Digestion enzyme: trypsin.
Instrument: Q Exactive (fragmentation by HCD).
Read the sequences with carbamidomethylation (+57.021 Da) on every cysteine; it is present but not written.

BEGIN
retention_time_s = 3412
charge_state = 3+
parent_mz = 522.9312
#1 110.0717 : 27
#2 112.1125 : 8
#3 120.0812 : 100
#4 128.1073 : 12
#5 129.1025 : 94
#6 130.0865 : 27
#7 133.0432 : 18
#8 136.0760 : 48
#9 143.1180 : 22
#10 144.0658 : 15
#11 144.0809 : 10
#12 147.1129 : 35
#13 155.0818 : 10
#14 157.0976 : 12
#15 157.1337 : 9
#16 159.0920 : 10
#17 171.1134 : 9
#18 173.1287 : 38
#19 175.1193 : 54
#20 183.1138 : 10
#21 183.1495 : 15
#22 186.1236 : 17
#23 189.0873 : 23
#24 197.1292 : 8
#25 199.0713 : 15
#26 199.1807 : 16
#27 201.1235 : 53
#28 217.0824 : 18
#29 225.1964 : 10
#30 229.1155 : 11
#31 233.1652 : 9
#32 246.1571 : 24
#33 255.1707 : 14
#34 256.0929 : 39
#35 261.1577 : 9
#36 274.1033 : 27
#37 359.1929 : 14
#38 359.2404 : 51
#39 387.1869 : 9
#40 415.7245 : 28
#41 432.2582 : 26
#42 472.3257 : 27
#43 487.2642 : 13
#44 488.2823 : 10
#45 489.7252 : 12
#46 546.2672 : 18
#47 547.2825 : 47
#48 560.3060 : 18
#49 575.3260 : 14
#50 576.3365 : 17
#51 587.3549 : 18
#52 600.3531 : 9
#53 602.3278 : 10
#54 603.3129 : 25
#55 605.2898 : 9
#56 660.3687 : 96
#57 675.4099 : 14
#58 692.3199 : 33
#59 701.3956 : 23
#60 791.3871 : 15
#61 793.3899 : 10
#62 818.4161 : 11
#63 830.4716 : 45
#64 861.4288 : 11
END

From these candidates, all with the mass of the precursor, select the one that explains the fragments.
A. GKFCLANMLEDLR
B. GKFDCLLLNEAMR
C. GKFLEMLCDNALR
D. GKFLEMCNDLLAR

D
b and y ions matched in the spectrum: 3 for A, 2 for B, 5 for C and 9 for D.

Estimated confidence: 0.99
Assignments: {"Imm-F": 120.08, "Imm-C(cam)": 133.04, "y1": 175.12, "b2": 186.12, "y2": 246.16, "y3": 359.24, "y4": 472.33, "b5": 575.33, "y5": 587.35, "y6": 701.40, "y7": 861.43}